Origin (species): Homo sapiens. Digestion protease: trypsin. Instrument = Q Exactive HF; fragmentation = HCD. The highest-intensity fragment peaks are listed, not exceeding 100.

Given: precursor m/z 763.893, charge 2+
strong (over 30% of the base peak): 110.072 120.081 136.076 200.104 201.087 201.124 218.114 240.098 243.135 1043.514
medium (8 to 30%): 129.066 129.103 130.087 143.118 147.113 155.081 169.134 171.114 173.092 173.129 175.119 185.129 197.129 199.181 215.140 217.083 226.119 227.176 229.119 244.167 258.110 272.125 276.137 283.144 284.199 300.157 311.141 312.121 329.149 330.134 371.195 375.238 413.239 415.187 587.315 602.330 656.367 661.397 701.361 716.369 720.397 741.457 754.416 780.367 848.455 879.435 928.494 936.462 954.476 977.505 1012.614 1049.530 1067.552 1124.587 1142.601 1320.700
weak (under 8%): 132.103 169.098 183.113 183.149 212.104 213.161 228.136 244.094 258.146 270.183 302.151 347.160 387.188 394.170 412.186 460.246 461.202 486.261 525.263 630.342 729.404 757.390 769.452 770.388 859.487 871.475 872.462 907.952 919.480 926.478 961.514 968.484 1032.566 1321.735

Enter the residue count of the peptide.
14 amino acid residues.

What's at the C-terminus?
Alanine, i.e. A.

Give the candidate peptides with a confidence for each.
YFTESGLVGLLEQA
Estimated confidence: 99%

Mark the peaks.
120.081 -> F immonium; 136.076 -> Y immonium; 200.104 -> y2-H2O; 201.087 -> y2-NH3; 218.114 -> y2; 258.146 -> internal SGL; 270.183 -> internal GLV; 283.144 -> a2; 284.199 -> internal GLL; 311.141 -> b2; 329.149 -> y3-H2O; 330.134 -> y3-NH3; 347.160 -> y3; 371.195 -> internal LEQ; 387.188 -> internal ESGL; 394.170 -> b3-H2O; 412.186 -> b3; 413.239 -> internal GLLE; 460.246 -> y4; 630.342 -> y6; 729.404 -> y7; 780.367 -> b7-H2O; 879.435 -> b8-H2O; 936.462 -> b9-H2O; 954.476 -> b9; 1049.530 -> b10-H2O; 1067.552 -> b10

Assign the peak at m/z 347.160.
The signal at m/z 347.160 is annotated y3: the last 3 residues (EQA), charge 1+.

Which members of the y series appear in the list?
y2, y3, y4, y6 and y7.

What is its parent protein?
Dedicator of cytokinesis protein 7 (DOCK7, Q96N67), residues 1768 to 1781 (not unique: other genes encoding it, 1).